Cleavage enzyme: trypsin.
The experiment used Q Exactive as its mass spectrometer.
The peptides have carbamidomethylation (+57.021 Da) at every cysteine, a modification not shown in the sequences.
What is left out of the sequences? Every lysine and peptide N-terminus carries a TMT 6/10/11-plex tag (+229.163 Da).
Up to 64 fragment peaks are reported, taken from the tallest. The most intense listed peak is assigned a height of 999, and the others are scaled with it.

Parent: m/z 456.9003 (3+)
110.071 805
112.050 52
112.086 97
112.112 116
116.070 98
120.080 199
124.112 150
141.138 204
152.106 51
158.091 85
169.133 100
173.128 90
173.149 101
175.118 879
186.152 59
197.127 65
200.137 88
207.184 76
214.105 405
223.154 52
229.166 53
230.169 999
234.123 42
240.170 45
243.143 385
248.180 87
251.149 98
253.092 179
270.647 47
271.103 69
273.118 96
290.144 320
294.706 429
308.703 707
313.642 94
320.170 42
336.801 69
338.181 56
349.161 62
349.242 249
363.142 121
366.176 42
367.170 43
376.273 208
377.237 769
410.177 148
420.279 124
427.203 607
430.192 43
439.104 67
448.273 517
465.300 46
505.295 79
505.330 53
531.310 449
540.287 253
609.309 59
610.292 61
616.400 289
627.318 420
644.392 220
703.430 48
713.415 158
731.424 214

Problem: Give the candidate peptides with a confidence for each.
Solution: FAT[Phospho]LSLHDR
Est. probability: 0.99

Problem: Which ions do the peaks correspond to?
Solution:
110.071,immonium H
112.086,immonium R-17
120.080,immonium F
158.091,y1-17
175.118,y1
214.105,y3^2
223.154,LH-28 internal
230.169,cleaved tag
251.149,LH internal
253.092,HD internal
270.647,y4^2
273.118,y2-17
290.144,y2
320.170,SLH-18 internal
338.181,SLH internal
349.242,a1
366.176,LHD internal
377.237,b1
410.177,y3-17
420.279,a2
427.203,y3
448.273,b2
531.310,b3-98
540.287,y4
609.309,y5-18
610.292,y5-17
627.318,y5
644.392,b4-98
731.424,b5-98

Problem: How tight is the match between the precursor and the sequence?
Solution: We calculate m/z 456.9007, so the error is -0.8 ppm.